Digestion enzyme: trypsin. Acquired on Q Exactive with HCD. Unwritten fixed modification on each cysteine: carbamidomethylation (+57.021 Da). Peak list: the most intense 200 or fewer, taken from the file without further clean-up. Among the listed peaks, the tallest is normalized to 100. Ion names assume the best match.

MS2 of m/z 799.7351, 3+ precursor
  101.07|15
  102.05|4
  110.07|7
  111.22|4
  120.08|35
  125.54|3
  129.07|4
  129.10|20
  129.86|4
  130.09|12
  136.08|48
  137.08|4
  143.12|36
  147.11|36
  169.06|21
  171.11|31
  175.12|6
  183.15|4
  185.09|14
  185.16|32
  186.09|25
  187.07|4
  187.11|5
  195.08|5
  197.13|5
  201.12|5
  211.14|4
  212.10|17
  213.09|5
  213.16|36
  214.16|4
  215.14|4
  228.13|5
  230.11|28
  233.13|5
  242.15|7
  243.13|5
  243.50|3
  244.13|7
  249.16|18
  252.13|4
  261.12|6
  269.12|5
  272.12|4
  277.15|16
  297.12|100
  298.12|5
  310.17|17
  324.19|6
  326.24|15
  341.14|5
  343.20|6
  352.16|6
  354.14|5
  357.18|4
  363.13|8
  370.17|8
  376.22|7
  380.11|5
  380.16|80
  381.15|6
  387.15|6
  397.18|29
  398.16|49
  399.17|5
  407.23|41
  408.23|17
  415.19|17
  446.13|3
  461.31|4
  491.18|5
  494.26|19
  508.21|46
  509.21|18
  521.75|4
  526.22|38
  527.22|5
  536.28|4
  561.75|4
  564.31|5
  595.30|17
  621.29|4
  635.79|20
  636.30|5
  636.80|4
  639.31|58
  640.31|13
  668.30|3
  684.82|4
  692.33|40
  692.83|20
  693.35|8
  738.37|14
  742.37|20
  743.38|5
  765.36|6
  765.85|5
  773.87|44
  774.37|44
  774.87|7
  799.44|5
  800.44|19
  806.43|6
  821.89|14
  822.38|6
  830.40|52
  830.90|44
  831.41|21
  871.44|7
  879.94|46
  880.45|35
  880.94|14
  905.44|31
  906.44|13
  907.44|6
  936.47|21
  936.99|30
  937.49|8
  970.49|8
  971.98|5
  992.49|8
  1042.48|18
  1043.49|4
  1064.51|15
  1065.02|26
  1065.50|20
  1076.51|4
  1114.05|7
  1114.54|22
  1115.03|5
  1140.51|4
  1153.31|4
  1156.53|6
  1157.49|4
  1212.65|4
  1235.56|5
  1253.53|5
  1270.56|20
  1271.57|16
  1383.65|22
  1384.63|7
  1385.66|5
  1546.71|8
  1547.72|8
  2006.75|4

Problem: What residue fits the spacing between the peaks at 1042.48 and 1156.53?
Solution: It works out to 114.05, which fits asparagine (N) (residue mass 114.04).

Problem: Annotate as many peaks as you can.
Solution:
147.11,y1 +K
310.17,y2 +Y
407.23,y3 +P
494.26,y4 +S
595.30,y5 +T
742.37,y6 +F
905.44,y7 +Y
1042.48,y8 +H
521.75,y8++
1156.53,y9 +N
1270.56,y10 +N
635.79,y10++
1383.65,y11 +L
692.33,y11++
1546.71,y12 +Y
773.87,y12++
830.40,y13++ +L
879.94,y14++ +V
936.47,y15++ +L
169.06,b2 +[Gln->pyro-Glu]-QG
297.12,b3 +Q
398.16,b4 +T
526.22,b5 +Q
639.31,b6 +L
738.37,b7 +V
129.10,y1-H2O
130.09,y1-NH3
1253.53,y10-NH3
765.36,y12-NH3++
821.89,y13-NH3++
871.44,y14-NH3++
380.16,b4-H2O
508.21,b5-H2O
621.29,b6-H2O
269.12,a3
370.17,a4
185.09,int. SP
185.16,int. LV-CO
186.09,int. GQ
212.10,int. QT-H2O
213.16,int. LV
228.13,int. LN
230.11,int. QT
233.13,int. PY-CO
242.15,int. QL
249.16,int. LY-CO
261.12,int. PY
277.15,int. LY
326.24,int. LVL
343.20,int. TQL
376.22,int. VLY
415.19,int. GQTQ
101.07,Q immonium
110.07,H immonium
120.08,F immonium
136.08,Y immonium
137.08,Y immonium M+1
298.12,b3 M+1
399.17,b4 M+1
408.23,y3 M+1
527.22,b5 M+1
636.30,y10++ M+1
636.80,y10++ M+2
640.31,b6 M+1
692.83,y11++ M+1
743.38,y6 M+1
765.85,y12-NH3++ M+1
774.37,y12++ M+1
774.87,y12++ M+2
830.90,y13++ M+1
831.41,y13++ M+2
880.45,y14++ M+1
906.44,y7 M+1
907.44,y7 M+2
1043.49,y8 M+1
1271.57,y10 M+1
1547.72,y12 M+1

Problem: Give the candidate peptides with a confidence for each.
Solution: [Gln->pyro-Glu]-QGQTQLVLYLNNHYFTSPYK - 99%

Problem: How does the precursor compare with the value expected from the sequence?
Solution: Theoretical m/z 799.7340; mass error +1.4 ppm.